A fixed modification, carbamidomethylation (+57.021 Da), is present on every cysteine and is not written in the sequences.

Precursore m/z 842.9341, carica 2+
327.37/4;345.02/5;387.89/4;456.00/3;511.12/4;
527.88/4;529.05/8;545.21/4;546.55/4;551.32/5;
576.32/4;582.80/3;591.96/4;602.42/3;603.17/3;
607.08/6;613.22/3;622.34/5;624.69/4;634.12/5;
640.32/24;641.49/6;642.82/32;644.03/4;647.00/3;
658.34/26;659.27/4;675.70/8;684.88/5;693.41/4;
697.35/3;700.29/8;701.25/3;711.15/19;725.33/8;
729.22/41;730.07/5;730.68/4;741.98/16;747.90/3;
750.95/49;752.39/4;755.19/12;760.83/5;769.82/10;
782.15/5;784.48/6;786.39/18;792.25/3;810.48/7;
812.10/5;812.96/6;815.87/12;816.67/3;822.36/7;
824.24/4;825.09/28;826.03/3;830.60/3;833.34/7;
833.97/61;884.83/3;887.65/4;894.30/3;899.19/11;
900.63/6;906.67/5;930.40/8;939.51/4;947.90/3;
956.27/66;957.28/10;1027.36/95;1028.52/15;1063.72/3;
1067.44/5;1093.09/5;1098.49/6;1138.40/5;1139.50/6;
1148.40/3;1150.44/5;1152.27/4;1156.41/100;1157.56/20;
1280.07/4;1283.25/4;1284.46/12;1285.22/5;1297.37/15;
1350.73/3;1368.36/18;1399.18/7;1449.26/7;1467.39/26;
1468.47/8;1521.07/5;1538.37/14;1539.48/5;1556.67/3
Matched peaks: b5-H2O = 511.12; b5 = 529.05; y13++ = 642.82; y14++ = 700.29; b7-H2O = 711.15; b15-H2O++ = 725.33; b7 = 729.22; b7 isotope = 730.07; y15++ = 750.95; y7 = 755.19; b16++ = 769.82; y16++ = 786.39; y8-H2O = 824.24; precursor-H2O++ = 833.97; y9 = 899.19; b10 = 930.40; y10 = 956.27; y10 isotope = 957.28; y11 = 1027.36; y11 isotope = 1028.52; y12-H2O = 1138.40; b12 = 1150.44; y12 = 1156.41; y12 isotope = 1157.56; y13 = 1284.46; b13 = 1297.37; b14 = 1368.36; b15 = 1467.39; b15 isotope = 1468.47
What it could be: {"LATDKEAGGSYGFAVAK": "99%"}
Elemental formula: C75H117N19O25; Calculated monoisotopic mass: 1683.8468 Da; Mass error: +4.1 ppm; Matched intensity: 63%; Bonds covered: 14 of 16

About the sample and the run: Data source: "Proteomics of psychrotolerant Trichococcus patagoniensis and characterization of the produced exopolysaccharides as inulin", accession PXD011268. Sample: Trichococcus patagoniensis. Sample conditions: strain: DSM 18806T; material: cells; treatment: growth at 30 °C; extract: French press lysate, in-gel tryptic digest; fraction: gel slice a. The digestion used trypsin. Fragment spectra were generated by CID and measured on LTQ Orbitrap. Fragments were measured at unit resolution, so match them within 0.5 m/z.